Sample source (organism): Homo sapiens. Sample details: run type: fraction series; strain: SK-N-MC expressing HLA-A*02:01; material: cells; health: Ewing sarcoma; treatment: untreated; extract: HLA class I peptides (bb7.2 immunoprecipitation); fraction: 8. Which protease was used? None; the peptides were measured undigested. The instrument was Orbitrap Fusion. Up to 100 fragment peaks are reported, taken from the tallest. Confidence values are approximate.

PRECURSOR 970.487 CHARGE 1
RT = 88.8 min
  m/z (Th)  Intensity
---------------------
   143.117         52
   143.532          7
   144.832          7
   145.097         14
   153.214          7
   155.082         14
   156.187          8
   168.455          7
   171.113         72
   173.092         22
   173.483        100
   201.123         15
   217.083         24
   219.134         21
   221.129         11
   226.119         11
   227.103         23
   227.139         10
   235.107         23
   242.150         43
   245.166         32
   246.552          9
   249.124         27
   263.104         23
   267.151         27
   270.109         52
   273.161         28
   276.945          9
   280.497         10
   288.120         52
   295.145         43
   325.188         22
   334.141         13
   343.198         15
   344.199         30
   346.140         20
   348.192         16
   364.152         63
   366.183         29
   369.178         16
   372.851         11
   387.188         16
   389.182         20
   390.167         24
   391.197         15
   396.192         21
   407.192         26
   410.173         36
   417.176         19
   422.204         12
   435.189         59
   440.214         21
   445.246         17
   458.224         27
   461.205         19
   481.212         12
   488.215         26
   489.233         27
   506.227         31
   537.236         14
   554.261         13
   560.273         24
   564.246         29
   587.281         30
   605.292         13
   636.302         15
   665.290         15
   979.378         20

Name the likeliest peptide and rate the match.
AVATDFFTV, 0.98

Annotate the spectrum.
b2 = 171.113 | a2 = 143.117 | b3 = 242.150 | b6-H2O = 587.281 | b5 = 458.224 | b4-H2O = 325.188 | y2 = 219.134 | b5-H2O = 440.214 | y3-H2O = 348.192 | b4 = 343.198 | y2-H2O = 201.123 | b6 = 605.292

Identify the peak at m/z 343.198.
That's b4 at m/z 343.198, in other words the first 4 residues (AVAT), charge 1+.

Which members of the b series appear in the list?
b2, b3, b4, b5 and b6.

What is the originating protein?
AP-5 complex subunit zeta-1 (AP5Z1, O43299), residues 217 to 225.

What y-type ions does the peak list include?
y2.